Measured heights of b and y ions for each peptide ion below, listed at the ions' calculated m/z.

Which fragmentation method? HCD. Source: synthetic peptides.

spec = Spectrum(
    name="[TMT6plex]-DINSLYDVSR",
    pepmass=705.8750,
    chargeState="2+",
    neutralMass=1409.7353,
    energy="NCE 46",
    mass_to_charge=np.array([175.119,262.151,345.197,361.219,458.281,476.246,572.324,659.356,772.440,1066.553]),
    intensity=np.array([770,190,1000,650,220,80,540,550,90,60]),
    ann=["y1","y2","b1","y3","b2","y4","b3","b4","b5","y9"]
)

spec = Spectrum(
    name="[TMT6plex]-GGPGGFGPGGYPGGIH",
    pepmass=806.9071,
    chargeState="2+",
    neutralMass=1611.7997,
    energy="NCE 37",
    mass_to_charge=np.array([156.077,269.161,287.192,326.182,344.213,383.204,441.266,480.257,498.287,555.309,558.267,635.304,643.320,700.341,702.377,757.363,759.399,854.416,856.451,911.437,913.473,970.494,1133.558,1287.632,1344.653,1457.737]),
    intensity=np.array([1000,80,50,80,100,40,10,400,60,160,20,10,20,10,240,10,350,30,10,20,90,300,210,20,70,10]),
    ann=["y1","y2","b1","y3","b2","y4","b3","y5","b4","b5","y12++","y14++","y6","y7","b6","y8","b7","y9","b8","y10","b9","b10","b11","b13","b14","b15"]
)

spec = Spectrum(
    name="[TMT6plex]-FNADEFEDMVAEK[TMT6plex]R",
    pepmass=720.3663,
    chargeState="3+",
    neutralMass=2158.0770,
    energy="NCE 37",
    mass_to_charge=np.array([175.119,266.692,331.213,366.732,377.239,416.266,481.786,491.282,532.377,539.300,562.319,603.821,661.419,677.346,732.457,741.877,799.390,806.388,831.525,834.909,891.930,953.457,962.565,992.990,1077.592,1082.499,1197.526,1206.635,1328.567,1353.703,1427.635,1482.746,1597.773,1627.715]),
    intensity=np.array([310,440,40,60,220,60,1000,170,120,190,120,40,550,600,140,270,60,470,70,70,180,100,100,210,70,60,360,60,70,40,20,30,20,30]),
    ann=["y1","y2++","y3++","y4++","b1","y5++","y6++","b2","y2","y7++","b3","y8++","y3","b4","y4","y10++","y11++","b5","y5","y12++","y13++","b6","y6","b13++","y7","b7","b8","y8","b9","y9","b10","y10","y11","b12"]
)

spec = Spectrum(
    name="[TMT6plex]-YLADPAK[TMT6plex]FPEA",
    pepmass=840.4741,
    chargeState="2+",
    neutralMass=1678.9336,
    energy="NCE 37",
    mass_to_charge=np.array([219.098,316.150,393.234,463.219,506.318,577.355,609.368,682.903,692.382,731.429,789.434,795.950,820.477,860.472,891.514,988.567,1103.593,1174.631,1217.729,1287.715]),
    intensity=np.array([10,150,540,50,290,170,400,260,1000,20,20,80,60,50,20,360,40,30,10,20]),
    ann=["y2","y3","b1","y4","b2","b3","b7++","b8++","b4","b9++","b5","b10++","y5","b6","y6","y7","y8","y9","b7","y10"]
)